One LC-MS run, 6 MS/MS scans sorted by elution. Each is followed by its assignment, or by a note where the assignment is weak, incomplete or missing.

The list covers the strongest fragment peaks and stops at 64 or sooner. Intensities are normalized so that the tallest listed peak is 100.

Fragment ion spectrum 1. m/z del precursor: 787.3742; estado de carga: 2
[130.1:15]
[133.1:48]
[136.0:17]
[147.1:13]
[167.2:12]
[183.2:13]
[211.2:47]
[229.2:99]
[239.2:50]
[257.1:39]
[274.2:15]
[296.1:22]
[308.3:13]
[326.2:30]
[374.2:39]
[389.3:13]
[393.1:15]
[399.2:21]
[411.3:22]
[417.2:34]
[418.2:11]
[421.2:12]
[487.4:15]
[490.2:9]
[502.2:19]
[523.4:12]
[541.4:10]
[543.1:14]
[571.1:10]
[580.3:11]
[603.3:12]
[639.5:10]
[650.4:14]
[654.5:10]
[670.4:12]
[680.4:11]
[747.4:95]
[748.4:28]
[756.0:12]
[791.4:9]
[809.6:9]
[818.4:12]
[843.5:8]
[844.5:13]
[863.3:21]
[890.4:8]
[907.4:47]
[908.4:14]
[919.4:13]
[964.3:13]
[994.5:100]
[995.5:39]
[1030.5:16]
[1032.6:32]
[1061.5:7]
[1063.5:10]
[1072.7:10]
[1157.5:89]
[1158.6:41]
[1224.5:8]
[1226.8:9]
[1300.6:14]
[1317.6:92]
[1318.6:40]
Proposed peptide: [Acetyl]-TLC[Carbamidomethyl]YSC[Carbamidomethyl]PYIQVK [moderate, 75%]
Precursor neutral mass: 1572.734 Da
Peak identities:
[130.1:15] <y1-NH3>
[133.1:48] <none>
[136.0:17] <imm. Y>
[147.1:13] <y1>
[167.2:12] <none>
[183.2:13] <none>
[211.2:47] <none>
[229.2:99] <a2>
[239.2:50] <none>
[257.1:39] <b2>
[274.2:15] <none>
[296.1:22] <none>
[308.3:13] <none>
[326.2:30] <none>
[374.2:39] <y3>
[389.3:13] <a3>
[393.1:15] <none>
[399.2:21] <b3-H2O>
[411.3:22] <none>
[417.2:34] <b3>
[418.2:11] <b3 isotope>
[421.2:12] <none>
[487.4:15] <y4>
[490.2:9] <none>
[502.2:19] <none>
[523.4:12] <none>
[541.4:10] <none>
[543.1:14] <none>
[571.1:10] <none>
[580.3:11] <b4>
[603.3:12] <none>
[639.5:10] <none>
[650.4:14] <y5>
[654.5:10] <none>
[670.4:12] <none>
[680.4:11] <none>
[747.4:95] <y6>
[748.4:28] <y6 isotope>
[756.0:12] <none>
[791.4:9] <none>
[809.6:9] <none>
[818.4:12] <none>
[843.5:8] <none>
[844.5:13] <none>
[863.3:21] <none>
[890.4:8] <y7-NH3>
[907.4:47] <y7>
[908.4:14] <y7 isotope>
[919.4:13] <none>
[964.3:13] <none>
[994.5:100] <y8>
[995.5:39] <y8 isotope>
[1030.5:16] <none>
[1032.6:32] <none>
[1061.5:7] <none>
[1063.5:10] <none>
[1072.7:10] <none>
[1157.5:89] <y9>
[1158.6:41] <y9 isotope>
[1224.5:8] <none>
[1226.8:9] <none>
[1300.6:14] <none>
[1317.6:92] <y10>
[1318.6:40] <y10 isotope>

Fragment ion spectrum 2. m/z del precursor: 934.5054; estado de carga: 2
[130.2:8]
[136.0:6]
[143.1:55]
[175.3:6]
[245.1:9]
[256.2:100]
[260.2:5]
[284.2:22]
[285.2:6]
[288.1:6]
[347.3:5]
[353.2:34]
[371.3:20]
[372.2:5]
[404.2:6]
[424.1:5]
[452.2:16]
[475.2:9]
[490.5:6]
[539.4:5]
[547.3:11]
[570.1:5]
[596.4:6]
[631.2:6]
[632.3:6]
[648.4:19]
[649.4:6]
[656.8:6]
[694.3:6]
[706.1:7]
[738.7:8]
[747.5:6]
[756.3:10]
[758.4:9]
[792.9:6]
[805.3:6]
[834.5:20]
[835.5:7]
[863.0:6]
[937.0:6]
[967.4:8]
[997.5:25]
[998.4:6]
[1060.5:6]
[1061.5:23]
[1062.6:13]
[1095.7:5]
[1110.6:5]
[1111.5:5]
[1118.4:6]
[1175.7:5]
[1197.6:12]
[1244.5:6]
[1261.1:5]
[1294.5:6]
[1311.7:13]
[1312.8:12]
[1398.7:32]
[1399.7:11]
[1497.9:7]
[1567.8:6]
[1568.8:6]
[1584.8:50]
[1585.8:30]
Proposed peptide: [Carbamidomethyl]-LISVSNSLYSVTGTEIK [weak, 60%]
Precursor neutral mass: 1866.996 Da
Peak identities:
[130.2:8] <y1-NH3>
[136.0:6] <imm. Y>
[143.1:55] <a1>
[175.3:6] <none>
[245.1:9] <none>
[256.2:100] <a2>
[260.2:5] <y2>
[284.2:22] <b2>
[285.2:6] <none>
[288.1:6] <none>
[347.3:5] <none>
[353.2:34] <b3-H2O>
[371.3:20] <b3>
[372.2:5] <none>
[404.2:6] <none>
[424.1:5] <none>
[452.2:16] <b4-H2O>
[475.2:9] <none>
[490.5:6] <none>
[539.4:5] <b5-H2O>
[547.3:11] <y5>
[570.1:5] <none>
[596.4:6] <none>
[631.2:6] <none>
[632.3:6] <none>
[648.4:19] <y6>
[649.4:6] <y6 isotope>
[656.8:6] <none>
[694.3:6] <none>
[706.1:7] <none>
[738.7:8] <none>
[747.5:6] <y7>
[756.3:10] <none>
[758.4:9] <b7>
[792.9:6] <y15++>
[805.3:6] <none>
[834.5:20] <y8>
[835.5:7] <y8 isotope>
[863.0:6] <none>
[937.0:6] <none>
[967.4:8] <none>
[997.5:25] <y9>
[998.4:6] <y9 isotope>
[1060.5:6] <none>
[1061.5:23] <none>
[1062.6:13] <none>
[1095.7:5] <none>
[1110.6:5] <y10>
[1111.5:5] <none>
[1118.4:6] <none>
[1175.7:5] <none>
[1197.6:12] <y11>
[1244.5:6] <none>
[1261.1:5] <none>
[1294.5:6] <none>
[1311.7:13] <y12>
[1312.8:12] <y12 isotope>
[1398.7:32] <y13>
[1399.7:11] <y13 isotope>
[1497.9:7] <y14>
[1567.8:6] <y15-NH3>
[1568.8:6] <y15-NH3 isotope>
[1584.8:50] <y15>
[1585.8:30] <y15 isotope>

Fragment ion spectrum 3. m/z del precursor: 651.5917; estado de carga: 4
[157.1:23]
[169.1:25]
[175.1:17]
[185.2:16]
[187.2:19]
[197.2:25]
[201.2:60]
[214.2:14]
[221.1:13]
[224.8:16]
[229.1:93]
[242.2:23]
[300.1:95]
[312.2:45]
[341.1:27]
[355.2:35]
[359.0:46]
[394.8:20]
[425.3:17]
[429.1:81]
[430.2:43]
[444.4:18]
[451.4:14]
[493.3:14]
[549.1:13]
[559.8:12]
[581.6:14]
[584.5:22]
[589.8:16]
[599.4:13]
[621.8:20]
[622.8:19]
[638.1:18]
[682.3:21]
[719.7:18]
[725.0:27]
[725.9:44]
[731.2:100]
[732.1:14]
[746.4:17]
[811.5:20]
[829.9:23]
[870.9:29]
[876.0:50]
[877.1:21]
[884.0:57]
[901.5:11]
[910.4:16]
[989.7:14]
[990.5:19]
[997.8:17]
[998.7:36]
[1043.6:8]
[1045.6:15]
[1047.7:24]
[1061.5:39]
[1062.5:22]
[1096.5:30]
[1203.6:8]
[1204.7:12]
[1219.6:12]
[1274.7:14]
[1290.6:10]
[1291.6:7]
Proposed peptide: VEALPVDLP[Oxidation]EHIASASFETHAVVR [very weak, 35%]; else VEALPVDLPEH[Oxidation]IASASFETHAVVR [very weak, 20%]; else VEALP[Oxidation]VDLPEHIASASFETHAVVR [very weak, 15%]
Positional isomers that this scan does not fully resolve.
Precursor neutral mass: 2602.338 Da
Peak identities for the first candidate:
[157.1:23] <y1-H2O>
[169.1:25] <none>
[175.1:17] <y1>
[185.2:16] <none>
[187.2:19] <y3++>
[197.2:25] <none>
[201.2:60] <a2>
[214.2:14] <none>
[221.1:13] <none>
[224.8:16] <none>
[229.1:93] <b2>
[242.2:23] <none>
[300.1:95] <b3>
[312.2:45] <none>
[341.1:27] <none>
[355.2:35] <y3-H2O>
[359.0:46] <none>
[394.8:20] <none>
[425.3:17] <none>
[429.1:81] <none>
[430.2:43] <none>
[444.4:18] <y4>
[451.4:14] <none>
[493.3:14] <none>
[549.1:13] <none>
[559.8:12] <none>
[581.6:14] <none>
[584.5:22] <none>
[589.8:16] <y16+++>
[599.4:13] <none>
[621.8:20] <none>
[622.8:19] <none>
[638.1:18] <y12++>
[682.3:21] <y6>
[719.7:18] <none>
[725.0:27] <none>
[725.9:44] <none>
[731.2:100] <y20+++>
[732.1:14] <none>
[746.4:17] <none>
[811.5:20] <y7>
[829.9:23] <none>
[870.9:29] <none>
[876.0:50] <none>
[877.1:21] <none>
[884.0:57] <y16++>
[901.5:11] <none>
[910.4:16] <none>
[989.7:14] <none>
[990.5:19] <none>
[997.8:17] <none>
[998.7:36] <none>
[1043.6:8] <none>
[1045.6:15] <y9>
[1047.7:24] <y19++>
[1061.5:39] <b10-H2O>
[1062.5:22] <b10-H2O isotope>
[1096.5:30] <y20++>
[1203.6:8] <y11>
[1204.7:12] <none>
[1219.6:12] <none>
[1274.7:14] <y12>
[1290.6:10] <none>
[1291.6:7] <none>

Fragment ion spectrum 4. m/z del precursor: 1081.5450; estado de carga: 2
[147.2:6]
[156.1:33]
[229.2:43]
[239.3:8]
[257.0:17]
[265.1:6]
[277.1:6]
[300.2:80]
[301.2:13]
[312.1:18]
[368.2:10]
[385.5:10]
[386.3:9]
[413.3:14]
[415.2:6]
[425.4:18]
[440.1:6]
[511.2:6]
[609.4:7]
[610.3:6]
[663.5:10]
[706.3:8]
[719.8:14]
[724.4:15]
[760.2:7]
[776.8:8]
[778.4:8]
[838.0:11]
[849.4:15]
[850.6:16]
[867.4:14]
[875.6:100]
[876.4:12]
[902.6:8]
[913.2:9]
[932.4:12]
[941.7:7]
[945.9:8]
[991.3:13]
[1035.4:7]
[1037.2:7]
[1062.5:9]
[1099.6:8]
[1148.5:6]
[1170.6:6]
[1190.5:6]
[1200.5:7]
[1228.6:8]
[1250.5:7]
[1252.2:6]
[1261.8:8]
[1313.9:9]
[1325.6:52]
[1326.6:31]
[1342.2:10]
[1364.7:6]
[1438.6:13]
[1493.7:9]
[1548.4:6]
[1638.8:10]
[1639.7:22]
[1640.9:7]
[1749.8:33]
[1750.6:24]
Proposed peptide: VEALPVDLPEHIASASFETH [very strong, 99%]
Monoisotopic mass: 2161.0691 Da
Bonds covered: 12 of 19
Precursor neutral mass: 2161.075 Da
Peak identities:
[147.2:6] <none>
[156.1:33] <y1>
[229.2:43] <b2>
[239.3:8] <none>
[257.0:17] <y2>
[265.1:6] <none>
[277.1:6] <none>
[300.2:80] <b3>
[301.2:13] <none>
[312.1:18] <none>
[368.2:10] <y3-H2O>
[385.5:10] <none>
[386.3:9] <none>
[413.3:14] <b4>
[415.2:6] <none>
[425.4:18] <none>
[440.1:6] <none>
[511.2:6] <none>
[609.4:7] <b6>
[610.3:6] <none>
[663.5:10] <y12++>
[706.3:8] <b7-H2O>
[719.8:14] <y13++>
[724.4:15] <b7>
[760.2:7] <none>
[776.8:8] <none>
[778.4:8] <y7>
[838.0:11] <none>
[849.4:15] <y8>
[850.6:16] <none>
[867.4:14] <none>
[875.6:100] <y16++>
[876.4:12] <none>
[902.6:8] <none>
[913.2:9] <none>
[932.4:12] <y17++>
[941.7:7] <none>
[945.9:8] <none>
[991.3:13] <none>
[1035.4:7] <none>
[1037.2:7] <none>
[1062.5:9] <none>
[1099.6:8] <y10>
[1148.5:6] <none>
[1170.6:6] <none>
[1190.5:6] <none>
[1200.5:7] <none>
[1228.6:8] <y11>
[1250.5:7] <none>
[1252.2:6] <none>
[1261.8:8] <none>
[1313.9:9] <b12>
[1325.6:52] <y12>
[1326.6:31] <y12 isotope>
[1342.2:10] <none>
[1364.7:6] <none>
[1438.6:13] <y13>
[1493.7:9] <none>
[1548.4:6] <none>
[1638.8:10] <none>
[1639.7:22] <none>
[1640.9:7] <none>
[1749.8:33] <y16>
[1750.6:24] <none>

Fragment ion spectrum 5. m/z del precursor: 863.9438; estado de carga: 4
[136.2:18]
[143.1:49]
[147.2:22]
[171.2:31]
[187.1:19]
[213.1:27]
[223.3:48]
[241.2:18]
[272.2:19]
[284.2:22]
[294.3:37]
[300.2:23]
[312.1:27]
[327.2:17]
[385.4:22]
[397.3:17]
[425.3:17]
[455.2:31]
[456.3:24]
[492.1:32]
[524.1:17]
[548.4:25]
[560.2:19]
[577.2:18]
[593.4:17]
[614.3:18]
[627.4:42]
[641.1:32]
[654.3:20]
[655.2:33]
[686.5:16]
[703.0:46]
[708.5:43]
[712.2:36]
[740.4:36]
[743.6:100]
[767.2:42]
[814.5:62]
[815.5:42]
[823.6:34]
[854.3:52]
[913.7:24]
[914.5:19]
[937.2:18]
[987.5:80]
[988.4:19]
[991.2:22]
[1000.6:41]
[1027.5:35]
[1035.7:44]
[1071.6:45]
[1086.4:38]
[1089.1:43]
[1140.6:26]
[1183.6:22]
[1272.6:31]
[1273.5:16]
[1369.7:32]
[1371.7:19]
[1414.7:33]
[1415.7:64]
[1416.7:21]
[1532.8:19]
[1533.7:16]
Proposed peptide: GITPQQYHDIQTPTLIIYGELDTNLGAQSHK selected as M+1 [very strong, 98%]
Monoisotopic mass: 3450.7419 Da
Bonds covered: 16 of 30
Precursor neutral mass: 3451.746 Da (M+1 peak)
Peak identities:
[136.2:18] <imm. Y>
[143.1:49] <a2>
[147.2:22] <y1>
[171.2:31] <b2>
[187.1:19] <none>
[213.1:27] <none>
[223.3:48] <none>
[241.2:18] <none>
[272.2:19] <b3>
[284.2:22] <y2>
[294.3:37] <none>
[300.2:23] <none>
[312.1:27] <none>
[327.2:17] <none>
[385.4:22] <none>
[397.3:17] <none>
[425.3:17] <none>
[455.2:31] <none>
[456.3:24] <none>
[492.1:32] <none>
[524.1:17] <none>
[548.4:25] <none>
[560.2:19] <none>
[577.2:18] <b10++>
[593.4:17] <none>
[614.3:18] <none>
[627.4:42] <y6>
[641.1:32] <none>
[654.3:20] <none>
[655.2:33] <none>
[686.5:16] <none>
[703.0:46] <none>
[708.5:43] <none>
[712.2:36] <none>
[740.4:36] <y7>
[743.6:100] <none>
[767.2:42] <y21+++ or y14++>
[814.5:62] <none>
[815.5:42] <none>
[823.6:34] <y15++>
[854.3:52] <y8>
[913.7:24] <none>
[914.5:19] <none>
[937.2:18] <none>
[987.5:80] <y18++>
[988.4:19] <none>
[991.2:22] <none>
[1000.6:41] <none>
[1027.5:35] <none>
[1035.7:44] <y19++>
[1071.6:45] <none>
[1086.4:38] <y20++>
[1089.1:43] <none>
[1140.6:26] <none>
[1183.6:22] <y11>
[1272.6:31] <none>
[1273.5:16] <none>
[1369.7:32] <y13>
[1371.7:19] <none>
[1414.7:33] <y25++>
[1415.7:64] <none>
[1416.7:21] <none>
[1532.8:19] <y14>
[1533.7:16] <y14 isotope>

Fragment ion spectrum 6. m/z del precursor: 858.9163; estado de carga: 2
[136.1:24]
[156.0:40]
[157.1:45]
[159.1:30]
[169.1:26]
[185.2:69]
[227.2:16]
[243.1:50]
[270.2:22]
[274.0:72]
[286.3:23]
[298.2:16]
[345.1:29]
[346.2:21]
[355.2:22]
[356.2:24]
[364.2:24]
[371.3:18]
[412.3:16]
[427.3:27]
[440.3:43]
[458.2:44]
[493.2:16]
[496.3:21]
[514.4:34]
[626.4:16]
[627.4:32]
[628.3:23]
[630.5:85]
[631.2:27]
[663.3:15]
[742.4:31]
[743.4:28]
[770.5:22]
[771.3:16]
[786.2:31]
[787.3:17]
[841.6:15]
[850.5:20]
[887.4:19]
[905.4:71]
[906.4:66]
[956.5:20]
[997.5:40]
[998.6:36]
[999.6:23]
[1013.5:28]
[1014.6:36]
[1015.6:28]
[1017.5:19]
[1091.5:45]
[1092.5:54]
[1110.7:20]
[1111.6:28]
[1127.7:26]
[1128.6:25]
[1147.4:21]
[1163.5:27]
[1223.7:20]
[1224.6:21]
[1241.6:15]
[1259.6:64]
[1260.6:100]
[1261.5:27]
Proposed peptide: LATGDPAWYDLSALSH [very strong, 99%]
Monoisotopic mass: 1715.8155 Da
Bonds covered: 12 of 15
Precursor neutral mass: 1715.818 Da
Peak identities:
[136.1:24] <imm. Y>
[156.0:40] <y1>
[157.1:45] <a2>
[159.1:30] <imm. W>
[169.1:26] <none>
[185.2:69] <b2>
[227.2:16] <none>
[243.1:50] <y2>
[270.2:22] <none>
[274.0:72] <none>
[286.3:23] <b3>
[298.2:16] <none>
[345.1:29] <none>
[346.2:21] <none>
[355.2:22] <none>
[356.2:24] <y3>
[364.2:24] <none>
[371.3:18] <none>
[412.3:16] <none>
[427.3:27] <y4>
[440.3:43] <b5-H2O>
[458.2:44] <b5>
[493.2:16] <none>
[496.3:21] <y5-H2O>
[514.4:34] <y5>
[626.4:16] <b7>
[627.4:32] <y6>
[628.3:23] <none>
[630.5:85] <y11++>
[631.2:27] <none>
[663.3:15] <none>
[742.4:31] <y7>
[743.4:28] <none>
[770.5:22] <none>
[771.3:16] <none>
[786.2:31] <none>
[787.3:17] <none>
[841.6:15] <none>
[850.5:20] <none>
[887.4:19] <y8-H2O>
[905.4:71] <y8>
[906.4:66] <none>
[956.5:20] <none>
[997.5:40] <none>
[998.6:36] <none>
[999.6:23] <none>
[1013.5:28] <none>
[1014.6:36] <none>
[1015.6:28] <none>
[1017.5:19] <none>
[1091.5:45] <y9>
[1092.5:54] <none>
[1110.7:20] <none>
[1111.6:28] <none>
[1127.7:26] <none>
[1128.6:25] <none>
[1147.4:21] <none>
[1163.5:27] <none>
[1223.7:20] <none>
[1224.6:21] <none>
[1241.6:15] <y11-H2O>
[1259.6:64] <y11>
[1260.6:100] <none>
[1261.5:27] <none>

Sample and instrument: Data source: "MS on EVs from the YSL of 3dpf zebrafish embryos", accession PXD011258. Species sampled: Danio rerio. Embryos dissociated with collagenase I; exosomes isolated from supernatant by ultracentrifugation; GFP-trap enrichment; nanoLC C18 100 min gradient on Orbitrap Fusion, HCD with ion trap MS2. Digestion: trypsin. Fragmentation by HCD; spectra measured on LTQ Orbitrap. MS2 resolution: low (0.5 m/z tolerance).